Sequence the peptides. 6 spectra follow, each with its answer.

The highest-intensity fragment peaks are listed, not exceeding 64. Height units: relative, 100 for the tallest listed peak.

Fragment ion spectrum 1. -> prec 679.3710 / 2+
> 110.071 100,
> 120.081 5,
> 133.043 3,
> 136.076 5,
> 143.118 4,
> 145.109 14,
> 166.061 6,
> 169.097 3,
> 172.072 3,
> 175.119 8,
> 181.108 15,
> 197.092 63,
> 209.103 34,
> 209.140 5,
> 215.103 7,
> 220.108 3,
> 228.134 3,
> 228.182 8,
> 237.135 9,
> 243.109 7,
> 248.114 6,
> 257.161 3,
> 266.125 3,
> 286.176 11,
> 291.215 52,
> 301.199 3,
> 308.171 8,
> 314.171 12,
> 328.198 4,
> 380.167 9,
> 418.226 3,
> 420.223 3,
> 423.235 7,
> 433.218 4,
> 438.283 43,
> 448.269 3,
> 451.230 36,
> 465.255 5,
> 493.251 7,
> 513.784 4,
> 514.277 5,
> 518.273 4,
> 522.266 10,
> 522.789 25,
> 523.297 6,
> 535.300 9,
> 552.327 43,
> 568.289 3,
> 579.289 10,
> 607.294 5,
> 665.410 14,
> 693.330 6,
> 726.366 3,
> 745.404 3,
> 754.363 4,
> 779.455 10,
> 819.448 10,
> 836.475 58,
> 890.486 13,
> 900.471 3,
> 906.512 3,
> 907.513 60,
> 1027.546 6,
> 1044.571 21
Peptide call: (+42.01)-TAVHAGNINFK(+144.10)
Match probability: 99%
Theoretical neutral mass: 1356.7272 Da; Share of listed intensity explained: 87%; Backbone bonds with an ion: 9 of 10; Protein match: Catenin alpha-1 (Ctnna1, P26231); Taxon: Mus musculus
Interpreted peaks:
ion	m/z
imm(H)	110.071
imm(F)	120.081
cleaved tag	145.109
GN internal	172.072
HA-28 internal	181.108
b2-18	197.092
HA internal	209.103
VH-28 internal	209.140
b2	215.103
NI internal	228.134
VH internal	237.135
AGN internal	243.109
HAG internal	266.125
a3	286.176
y1	291.215
AVH internal	308.171
b3	314.171
HAGN internal	380.167
a4	423.235
b4-18	433.218
y2	438.283
b4	451.230
y8-17^2	514.277
b5	522.266
y8^2	522.789
y3-17	535.300
y3	552.327
b6	579.289
y4	665.410
b7	693.330
y5	779.455
y6-17	819.448
y6	836.475
y7-17	890.486
y7	907.513
y8-17	1027.546
y8	1044.571

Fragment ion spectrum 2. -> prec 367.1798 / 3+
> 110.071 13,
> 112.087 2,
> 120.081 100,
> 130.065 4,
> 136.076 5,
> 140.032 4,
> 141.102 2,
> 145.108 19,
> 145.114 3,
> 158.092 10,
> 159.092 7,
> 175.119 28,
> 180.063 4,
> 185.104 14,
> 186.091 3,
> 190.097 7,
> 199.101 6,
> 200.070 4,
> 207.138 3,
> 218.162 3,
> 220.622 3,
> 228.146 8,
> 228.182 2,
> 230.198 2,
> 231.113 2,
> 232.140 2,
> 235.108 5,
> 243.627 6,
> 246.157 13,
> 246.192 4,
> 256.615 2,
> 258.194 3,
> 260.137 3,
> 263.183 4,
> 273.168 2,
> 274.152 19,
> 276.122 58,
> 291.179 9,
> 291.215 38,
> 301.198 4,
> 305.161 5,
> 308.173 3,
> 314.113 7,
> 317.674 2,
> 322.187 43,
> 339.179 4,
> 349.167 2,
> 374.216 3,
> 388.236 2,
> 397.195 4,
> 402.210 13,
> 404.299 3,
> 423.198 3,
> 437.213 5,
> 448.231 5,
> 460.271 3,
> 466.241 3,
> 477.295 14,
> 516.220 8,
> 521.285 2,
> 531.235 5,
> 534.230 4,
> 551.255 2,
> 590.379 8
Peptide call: (+144.10)-EQFNDFR
Match probability: 99%
Theoretical neutral mass: 1098.5216 Da; Share of listed intensity explained: 46%; Backbone bonds with an ion: 6 of 6; Protein match: Reticulocalbin-1 (Rcn1, Q05186); Taxon: Mus musculus
Interpreted peaks:
ion	m/z
imm(R-17)	112.087
imm(F)	120.081
cleaved tag	145.108
y1-17	158.092
y1	175.119
a1	246.157
b1	274.152
y2-17	305.161
y2	322.187
a2	374.216
b2	402.210
y3	437.213
a3	521.285
y4-17	534.230
y4	551.255

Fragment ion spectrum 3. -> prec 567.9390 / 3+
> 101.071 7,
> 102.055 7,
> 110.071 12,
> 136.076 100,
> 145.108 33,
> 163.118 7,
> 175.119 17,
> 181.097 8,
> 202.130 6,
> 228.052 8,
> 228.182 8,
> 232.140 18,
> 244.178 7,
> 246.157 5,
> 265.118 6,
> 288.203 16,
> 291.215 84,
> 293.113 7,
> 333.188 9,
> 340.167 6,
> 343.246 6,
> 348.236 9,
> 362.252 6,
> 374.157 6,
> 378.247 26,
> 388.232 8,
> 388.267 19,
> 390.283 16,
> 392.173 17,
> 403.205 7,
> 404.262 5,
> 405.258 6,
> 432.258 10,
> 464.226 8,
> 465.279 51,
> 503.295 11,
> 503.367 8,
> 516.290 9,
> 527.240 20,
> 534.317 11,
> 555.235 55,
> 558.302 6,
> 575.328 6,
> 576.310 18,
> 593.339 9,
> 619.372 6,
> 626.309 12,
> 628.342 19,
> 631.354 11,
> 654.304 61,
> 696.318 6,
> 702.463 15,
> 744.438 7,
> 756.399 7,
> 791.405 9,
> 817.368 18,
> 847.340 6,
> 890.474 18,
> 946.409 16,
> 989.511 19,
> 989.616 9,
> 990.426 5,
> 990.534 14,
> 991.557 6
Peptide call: (+144.10)-SC(+57.02)YVYEYQSSK(+144.10)
Match probability: 99%
Theoretical neutral mass: 1700.7960 Da; Share of listed intensity explained: 58%; Backbone bonds with an ion: 10 of 10
Interpreted peaks:
ion	m/z
imm(Q)	101.071
imm(E)	102.055
imm(Y)	136.076
cleaved tag	145.108
b1	232.140
YE-28 internal	265.118
y1	291.215
YE internal	293.113
y2	378.247
b2	392.173
y3	465.279
a3	527.240
b3	555.235
y4-18	575.328
y4-17	576.310
y4	593.339
a4	626.309
b4	654.304
y5	756.399
b5	817.368
b6	946.409

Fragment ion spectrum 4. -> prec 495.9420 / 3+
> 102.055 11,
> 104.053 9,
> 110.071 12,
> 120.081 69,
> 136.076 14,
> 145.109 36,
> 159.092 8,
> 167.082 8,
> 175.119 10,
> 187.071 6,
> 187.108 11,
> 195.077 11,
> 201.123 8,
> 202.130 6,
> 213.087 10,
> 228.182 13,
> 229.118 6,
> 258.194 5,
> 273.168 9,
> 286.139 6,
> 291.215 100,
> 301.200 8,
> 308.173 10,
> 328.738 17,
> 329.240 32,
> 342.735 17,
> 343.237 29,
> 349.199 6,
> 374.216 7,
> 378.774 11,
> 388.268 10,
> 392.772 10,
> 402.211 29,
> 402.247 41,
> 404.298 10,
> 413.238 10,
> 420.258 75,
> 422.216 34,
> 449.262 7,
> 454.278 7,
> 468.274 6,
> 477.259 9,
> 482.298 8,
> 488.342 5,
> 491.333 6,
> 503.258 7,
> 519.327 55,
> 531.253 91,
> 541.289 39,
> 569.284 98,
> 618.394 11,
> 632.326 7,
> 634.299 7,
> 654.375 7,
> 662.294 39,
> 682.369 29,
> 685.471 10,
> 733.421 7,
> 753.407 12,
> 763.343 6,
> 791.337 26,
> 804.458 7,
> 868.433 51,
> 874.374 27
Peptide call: (+144.10)-YNFIADVVEK(+144.10)
Match probability: 99%
Theoretical neutral mass: 1484.8119 Da; Share of listed intensity explained: 56%; Backbone bonds with an ion: 9 of 9
Interpreted peaks:
ion	m/z
imm(E)	102.055
imm(F)	120.081
imm(Y)	136.076
cleaved tag	145.109
AD internal	187.071
VE-28 internal	201.123
VE internal	229.118
ADV internal	286.139
y1	291.215
b1	308.173
y2-18	402.247
y2	420.258
b2	422.216
y3	519.327
a3	541.289
b3	569.284
y4	618.394
a4	654.375
b4	682.369
y5	733.421
b5	753.407
y6	804.458
b6	868.433

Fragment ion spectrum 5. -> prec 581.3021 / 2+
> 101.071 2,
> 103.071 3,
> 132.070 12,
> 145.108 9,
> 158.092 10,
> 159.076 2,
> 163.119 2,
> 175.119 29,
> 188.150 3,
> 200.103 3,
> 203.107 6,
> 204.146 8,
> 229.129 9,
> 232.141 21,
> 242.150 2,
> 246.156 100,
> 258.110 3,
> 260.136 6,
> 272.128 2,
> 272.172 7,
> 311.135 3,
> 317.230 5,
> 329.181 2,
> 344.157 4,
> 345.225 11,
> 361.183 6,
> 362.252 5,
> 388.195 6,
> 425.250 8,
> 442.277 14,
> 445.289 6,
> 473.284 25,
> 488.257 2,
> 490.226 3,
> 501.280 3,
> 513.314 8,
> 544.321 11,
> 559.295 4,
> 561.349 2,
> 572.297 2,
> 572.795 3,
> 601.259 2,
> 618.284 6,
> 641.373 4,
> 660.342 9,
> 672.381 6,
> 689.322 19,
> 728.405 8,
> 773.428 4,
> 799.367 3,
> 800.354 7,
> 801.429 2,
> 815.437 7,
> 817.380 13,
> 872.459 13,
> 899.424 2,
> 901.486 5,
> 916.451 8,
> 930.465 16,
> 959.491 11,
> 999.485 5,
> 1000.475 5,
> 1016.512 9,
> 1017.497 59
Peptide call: (+144.10)-SLQAQEDAR
Match probability: 99%
Theoretical neutral mass: 1160.5907 Da; Share of listed intensity explained: 61%; Backbone bonds with an ion: 8 of 8; Protein match: Mitochondria-eating protein (Spata18, Q0P557); Taxon: Mus musculus
Interpreted peaks:
ion	m/z
imm(Q)	101.071
cleaved tag	145.108
y1-17	158.092
y1	175.119
QA internal	200.103
a1	204.146
y2-17	229.129
b1	232.141
LQ internal	242.150
y2	246.156
QE internal	258.110
a2	317.230
y3-17	344.157
b2	345.225
y3	361.183
a3	445.289
b3	473.284
y4	490.226
b4	544.321
p-18^2	572.297
p-17^2	572.795
y5-17	601.259
y5	618.284
b5	672.381
y6	689.322
a6	773.428
y7-18	799.367
y7-17	800.354
b6	801.429
y7	817.380
b7-17	899.424
b7	916.451
y8	930.465

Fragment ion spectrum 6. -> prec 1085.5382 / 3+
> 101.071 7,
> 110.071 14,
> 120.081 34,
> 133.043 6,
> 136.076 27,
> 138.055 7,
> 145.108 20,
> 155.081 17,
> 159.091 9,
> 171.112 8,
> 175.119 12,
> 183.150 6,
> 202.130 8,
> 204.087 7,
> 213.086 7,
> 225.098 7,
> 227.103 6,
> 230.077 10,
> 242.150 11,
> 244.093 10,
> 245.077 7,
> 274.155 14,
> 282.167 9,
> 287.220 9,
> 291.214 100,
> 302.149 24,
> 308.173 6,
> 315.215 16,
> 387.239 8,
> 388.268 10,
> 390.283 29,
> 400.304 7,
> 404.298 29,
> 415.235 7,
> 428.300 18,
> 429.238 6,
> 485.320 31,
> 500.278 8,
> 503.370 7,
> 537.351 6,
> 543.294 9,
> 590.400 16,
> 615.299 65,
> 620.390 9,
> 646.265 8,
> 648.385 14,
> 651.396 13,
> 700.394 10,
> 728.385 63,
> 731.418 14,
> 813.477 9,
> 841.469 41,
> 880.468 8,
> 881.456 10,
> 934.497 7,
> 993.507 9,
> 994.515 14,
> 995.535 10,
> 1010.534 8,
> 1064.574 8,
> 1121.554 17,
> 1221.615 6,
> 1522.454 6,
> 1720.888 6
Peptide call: (+144.10)-HFADLLPGFLQAVNDSC(+57.02)YQNDDSVLK(+144.10)
Match probability: 90%
Theoretical neutral mass: 3253.5957 Da; Share of listed intensity explained: 60%; Backbone bonds with an ion: 12 of 25; Protein match: Importin-5 (Ipo5, Q8BKC5); Taxon: Mus musculus
Interpreted peaks:
ion	m/z
imm(Q)	101.071
imm(H)	110.071
imm(F)	120.081
imm(C(cam))	133.043
imm(Y)	136.076
cleaved tag	145.108
PG internal	155.081
AV internal	171.112
ND internal	230.077
LQ internal	242.150
b1	282.167
y1	291.214
PGF internal	302.149
y2	404.298
LPGF internal	415.235
b2	429.238
b3	500.278
y3	503.370
PGFLQ internal	543.294
y4	590.400
b4	615.299
a5	700.394
b5	728.385
a6	813.477
b6	841.469
y7	934.497
b8	995.535

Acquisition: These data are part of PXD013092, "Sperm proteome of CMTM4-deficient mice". The sample analysed here came from Mus musculus. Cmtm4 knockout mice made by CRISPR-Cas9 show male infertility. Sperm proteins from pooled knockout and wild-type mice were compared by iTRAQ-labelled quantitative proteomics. Experimental condition: material: sperm; itraq mix: Cmtm4 knockout and wild type. The proteins were cleaved with trypsin. Tandem mass spectra were obtained on Q Exactive.